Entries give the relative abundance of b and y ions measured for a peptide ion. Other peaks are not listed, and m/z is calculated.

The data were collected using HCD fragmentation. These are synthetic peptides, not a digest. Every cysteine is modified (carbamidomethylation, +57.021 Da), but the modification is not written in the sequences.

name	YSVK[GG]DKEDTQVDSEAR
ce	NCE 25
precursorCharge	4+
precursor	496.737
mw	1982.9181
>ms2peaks
175.119 -- 0.020 = y1, 231.619 -- 0.030 = y4 2+, 246.156 -- 0.170 = y2, 251.103 -- 0.100 = b2
289.132 -- 0.040 = y5 2+, 338.667 -- 0.030 = y6 2+, 375.199 -- 0.120 = y3, 394.188 -- 0.030 = b9 3+
436.874 -- 0.060 = b10 3+, 462.231 -- 0.500 = y4, 540.254 -- 0.060 = b8 2+, 577.258 -- 1.000 = y5
590.778 -- 0.220 = b9 2+, 592.309 -- 0.050 = b4, 654.807 -- 0.480 = b10 2+, 676.326 -- 0.280 = y6
696.815 -- 0.010 = y12 2+, 704.341 -- 0.040 = b11 2+, 707.336 -- 0.030 = b5, 761.855 -- 0.030 = b12 2+
805.371 -- 0.020 = b13 2+, 964.473 -- 0.020 = b7, 1079.500 -- 0.020 = b8, 1180.548 -- 0.010 = b9

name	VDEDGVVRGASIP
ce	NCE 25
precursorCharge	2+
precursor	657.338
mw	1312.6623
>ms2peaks
116.071 -- 1.000 = y1, 215.103 -- 0.110 = b2, 229.155 -- 0.090 = y2, 344.145 -- 0.050 = b3
459.172 -- 0.050 = b4, 499.749 -- 0.040 = b10 2+, 516.194 -- 0.030 = b5, 543.265 -- 0.190 = b11 2+
599.807 -- 0.070 = b12 2+, 600.346 -- 0.050 = y6, 615.262 -- 0.040 = b6, 699.415 -- 0.100 = y7
714.330 -- 0.010 = b7, 798.483 -- 0.020 = y8, 855.505 -- 0.060 = y9, 870.432 -- 0.030 = b8
970.532 -- 0.050 = y10, 998.490 -- 0.060 = b10, 1085.522 -- 0.270 = b11, 1099.574 -- 0.070 = y11
1198.606 -- 0.700 = b12, 1214.601 -- 0.020 = y12

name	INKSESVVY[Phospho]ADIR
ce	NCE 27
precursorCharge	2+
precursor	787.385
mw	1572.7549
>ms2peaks
175.119 -- 0.070 = y1, 228.134 -- 0.120 = b2, 288.203 -- 1.000 = y2, 356.229 -- 0.140 = b3
403.230 -- 0.050 = y3, 443.261 -- 0.150 = b4, 474.267 -- 0.090 = y4, 572.304 -- 0.180 = b5
659.336 -- 0.070 = b6, 673.821 -- 0.660 = y11 2+, 717.297 -- 0.260 = y5, 730.843 -- 0.400 = y12 2+
758.404 -- 0.150 = b7, 816.365 -- 0.440 = y6, 857.473 -- 0.120 = b8, 915.434 -- 0.230 = y7
1002.466 -- 0.480 = y8, 1100.502 -- 0.040 = b9, 1131.508 -- 0.250 = y9, 1218.540 -- 0.740 = y10
1286.566 -- 0.450 = b11, 1346.635 -- 0.080 = y11, 1399.651 -- 0.020 = b12

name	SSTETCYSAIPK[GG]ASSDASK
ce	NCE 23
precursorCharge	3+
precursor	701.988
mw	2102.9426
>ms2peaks
175.071 -- 0.040 = b2, 305.182 -- 0.010 = y3, 405.162 -- 0.020 = b4, 502.754 -- 1.000 = y9 2+
506.209 -- 0.020 = b5, 559.296 -- 0.080 = y10 2+, 594.273 -- 0.030 = y6, 665.310 -- 0.050 = y7
719.862 -- 0.040 = y13 2+, 799.878 -- 0.080 = y14 2+, 850.401 -- 0.180 = y15 2+, 907.448 -- 0.010 = y8
914.923 -- 0.080 = y16 2+, 965.447 -- 0.120 = y17 2+, 987.372 -- 0.050 = b9, 1004.501 -- 0.260 = y9
1100.456 -- 0.060 = b10, 1117.585 -- 0.010 = y10

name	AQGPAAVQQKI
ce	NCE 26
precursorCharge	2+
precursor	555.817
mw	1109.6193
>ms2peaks
200.103 -- 0.460 = b2, 257.124 -- 0.140 = b3, 260.197 -- 0.100 = y2, 388.255 -- 0.060 = y3
425.214 -- 0.030 = b5, 427.758 -- 0.150 = y8 2+, 456.269 -- 0.310 = y9 2+, 496.251 -- 0.050 = b6
516.314 -- 0.130 = y4, 520.298 -- 0.070 = y10 2+, 595.320 -- 0.070 = b7, 615.382 -- 0.160 = y5
686.420 -- 0.110 = y6, 723.378 -- 0.040 = b8, 757.457 -- 0.050 = y7, 851.437 -- 0.060 = b9
854.509 -- 0.230 = y8, 911.531 -- 1.000 = y9

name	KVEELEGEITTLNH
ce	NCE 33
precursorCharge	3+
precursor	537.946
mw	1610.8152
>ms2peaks
156.077 -- 1.000 = y1, 228.171 -- 0.030 = b2, 242.629 -- 0.020 = y4 2+, 270.120 -- 0.400 = y2
293.153 -- 0.050 = y5 2+, 349.695 -- 0.010 = y6 2+, 357.213 -- 0.070 = b3, 364.695 -- 0.020 = b6 2+
383.204 -- 0.250 = y3, 393.206 -- 0.010 = b7 2+, 484.251 -- 0.300 = y4, 486.256 -- 0.110 = b4
564.793 -- 0.020 = b10 2+, 585.299 -- 0.490 = y5, 599.340 -- 0.160 = b5, 698.383 -- 0.080 = y6
728.383 -- 0.100 = b6, 785.404 -- 0.120 = b7, 884.447 -- 0.020 = y8, 914.447 -- 0.280 = b8
1027.531 -- 0.030 = b9

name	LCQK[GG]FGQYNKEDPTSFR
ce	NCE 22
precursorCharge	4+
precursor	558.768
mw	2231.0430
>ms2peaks
175.119 -- 0.060 = y1, 274.122 -- 0.390 = b2, 304.164 -- 0.490 = y5 2+, 322.663 -- 0.110 = b4 2+
396.197 -- 0.130 = b5 2+, 402.181 -- 0.120 = b3, 409.219 -- 0.330 = y3, 424.708 -- 0.110 = b6 2+
488.737 -- 0.240 = b7 2+, 510.267 -- 0.160 = y4, 530.251 -- 0.200 = y13 3+, 542.584 -- 0.710 = b12 3+
547.267 -- 0.180 = y9 2+, 574.935 -- 0.130 = b13 3+, 607.320 -- 0.720 = y5, 608.618 -- 0.080 = b14 3+
610.964 -- 0.200 = y14 3+, 628.799 -- 0.640 = y10 2+, 644.318 -- 0.120 = b4, 653.650 -- 0.480 = y15 3+
692.828 -- 0.190 = y11 2+, 706.994 -- 0.700 = y16 3+, 721.339 -- 1.000 = y12 2+, 722.347 -- 0.280 = y6
755.859 -- 0.090 = b11 2+, 791.387 -- 0.080 = b5, 794.873 -- 0.240 = y13 2+, 813.372 -- 0.450 = b12 2+
848.408 -- 0.090 = b6

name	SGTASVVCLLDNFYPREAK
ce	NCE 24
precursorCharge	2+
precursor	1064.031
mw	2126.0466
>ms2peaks
218.150 -- 0.350 = y2, 347.193 -- 0.130 = y3, 503.246 -- 0.350 = b6, 600.346 -- 0.900 = y5
602.314 -- 0.810 = b7, 763.410 -- 0.190 = y6, 875.429 -- 0.370 = b9, 988.513 -- 0.480 = b10
1024.521 -- 1.000 = y8, 1103.540 -- 0.390 = b11, 1139.548 -- 0.950 = y9, 1252.632 -- 0.490 = y10
1365.716 -- 0.150 = y11, 1525.747 -- 0.700 = y12, 1527.715 -- 0.360 = b14, 1624.815 -- 0.150 = y13

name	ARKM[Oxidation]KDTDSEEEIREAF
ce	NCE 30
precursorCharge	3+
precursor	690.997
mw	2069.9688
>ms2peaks
166.086 -- 0.470 = y1, 228.146 -- 0.060 = b2, 237.123 -- 0.080 = y2, 316.189 -- 0.200 = b5 2+
356.240 -- 0.080 = b3, 373.703 -- 0.320 = b6 2+, 424.226 -- 0.240 = b7 2+, 481.740 -- 0.980 = b8 2+
503.276 -- 0.060 = b4, 522.267 -- 0.370 = y4, 525.256 -- 0.430 = b9 2+, 589.777 -- 0.660 = b10 2+
631.371 -- 0.040 = b5, 635.351 -- 0.640 = y5, 654.298 -- 0.510 = b11 2+, 718.820 -- 0.440 = b12 2+
746.398 -- 0.160 = b6, 764.394 -- 0.680 = y6, 775.362 -- 0.060 = b13 2+, 847.445 -- 0.050 = b7
853.412 -- 0.070 = b14 2+, 893.436 -- 1.000 = y7, 917.934 -- 0.090 = b15 2+, 953.452 -- 0.280 = b16 2+
962.472 -- 0.130 = b8, 1022.479 -- 0.360 = y8, 1109.511 -- 0.660 = y9, 1224.538 -- 0.210 = y10
1325.586 -- 0.130 = y11, 1440.613 -- 0.070 = y12

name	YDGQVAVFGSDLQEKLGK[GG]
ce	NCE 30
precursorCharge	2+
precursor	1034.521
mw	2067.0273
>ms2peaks
261.156 -- 0.260 = y1, 279.098 -- 0.320 = b2, 318.177 -- 0.400 = y2, 336.119 -- 0.100 = b3
431.261 -- 0.180 = y3, 464.178 -- 0.610 = b4, 559.356 -- 0.440 = y4, 563.246 -- 0.300 = b5
634.283 -- 0.380 = b6, 688.399 -- 0.290 = y5, 733.352 -- 0.220 = b7, 816.457 -- 0.160 = y6
819.394 -- 0.020 = b15 2+, 880.420 -- 0.080 = b8, 929.541 -- 0.270 = y7, 1044.568 -- 0.110 = y8
1131.600 -- 0.210 = y9, 1188.622 -- 0.910 = y10, 1335.690 -- 1.000 = y11, 1434.759 -- 0.410 = y12
1505.796 -- 0.520 = y13, 1604.864 -- 0.130 = y14, 1750.865 -- 0.030 = b16